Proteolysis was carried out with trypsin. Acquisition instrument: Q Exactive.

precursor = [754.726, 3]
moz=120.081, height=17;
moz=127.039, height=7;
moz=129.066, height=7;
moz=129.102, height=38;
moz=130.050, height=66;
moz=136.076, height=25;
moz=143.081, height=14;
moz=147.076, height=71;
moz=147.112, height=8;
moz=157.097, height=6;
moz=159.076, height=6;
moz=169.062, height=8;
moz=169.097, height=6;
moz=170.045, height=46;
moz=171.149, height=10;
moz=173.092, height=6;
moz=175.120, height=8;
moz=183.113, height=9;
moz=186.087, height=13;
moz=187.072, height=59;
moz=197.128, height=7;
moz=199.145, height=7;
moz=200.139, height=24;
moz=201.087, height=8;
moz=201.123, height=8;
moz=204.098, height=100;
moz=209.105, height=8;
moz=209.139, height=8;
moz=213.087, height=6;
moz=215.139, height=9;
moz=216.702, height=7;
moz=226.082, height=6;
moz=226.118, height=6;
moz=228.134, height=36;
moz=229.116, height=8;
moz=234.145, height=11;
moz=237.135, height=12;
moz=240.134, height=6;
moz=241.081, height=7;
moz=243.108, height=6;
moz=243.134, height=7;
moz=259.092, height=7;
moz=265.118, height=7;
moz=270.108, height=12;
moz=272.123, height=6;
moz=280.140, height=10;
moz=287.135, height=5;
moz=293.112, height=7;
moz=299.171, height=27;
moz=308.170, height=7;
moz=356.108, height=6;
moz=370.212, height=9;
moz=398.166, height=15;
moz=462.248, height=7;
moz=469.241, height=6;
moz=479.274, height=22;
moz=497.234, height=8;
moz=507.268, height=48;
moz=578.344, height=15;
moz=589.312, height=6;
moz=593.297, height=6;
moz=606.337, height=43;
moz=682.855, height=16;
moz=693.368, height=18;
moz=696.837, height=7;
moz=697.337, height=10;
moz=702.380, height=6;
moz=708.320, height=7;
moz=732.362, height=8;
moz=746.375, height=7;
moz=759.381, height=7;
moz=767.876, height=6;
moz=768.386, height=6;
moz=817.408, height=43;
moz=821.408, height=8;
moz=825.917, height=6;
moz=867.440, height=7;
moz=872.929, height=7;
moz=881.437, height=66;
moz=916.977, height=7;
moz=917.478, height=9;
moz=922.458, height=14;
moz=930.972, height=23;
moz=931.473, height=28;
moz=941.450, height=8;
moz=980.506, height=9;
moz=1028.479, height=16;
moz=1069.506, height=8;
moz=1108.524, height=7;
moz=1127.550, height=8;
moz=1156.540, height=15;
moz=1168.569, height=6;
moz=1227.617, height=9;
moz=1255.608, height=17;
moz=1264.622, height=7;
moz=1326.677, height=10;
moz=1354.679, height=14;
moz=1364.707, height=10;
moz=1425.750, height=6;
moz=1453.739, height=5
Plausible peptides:
* NLAAHVSPAFRAEPGDQVVVGQ (confidence 0.99)
Calculated mass: 2261.1553 Da | Bonds covered: 13 of 21 | Measured neutral mass: 2261.156 Da | Peptide ends: one end was not made by the enzyme
Peak annotations: Imm-F 120.081 | y1-H2O+ 129.066 | VG-CO internal 129.102 | y1-NH3+ 130.050 | AA internal 143.081 | y1+ 147.076 | VG internal 157.097 | PA internal 169.097 | VV-CO internal 171.149 | AE-CO internal 173.092 | y2-H2O+ 186.087 | y2-NH3+ 187.072 | VV internal 199.145 | a2+ 200.139 | AE internal 201.087 | y2+ 204.098 | AH internal 209.105 | HV-CO internal 209.139 | b2+ 228.134 | HV internal 237.135 | PGD internal 270.108 | AAH internal 280.140 | b3+ 299.171 | AHV internal 308.170 | b4+ 370.212 | PGDQ internal 398.166 | a5+ 479.274 | PGDQV internal 497.234 | b5+ 507.268 | a6+ 578.344 | b6-NH3+ 589.312 | b6+ 606.337 | b13++ 682.855 | b7+ 693.368 | b16++ 817.408 | b17-NH3++ 872.929 | b17++ 881.437 | b18-NH3++ 922.458 | b18++ 930.972 | b18++ 13C 931.473 | b19++ 980.506 | b13+ 1364.707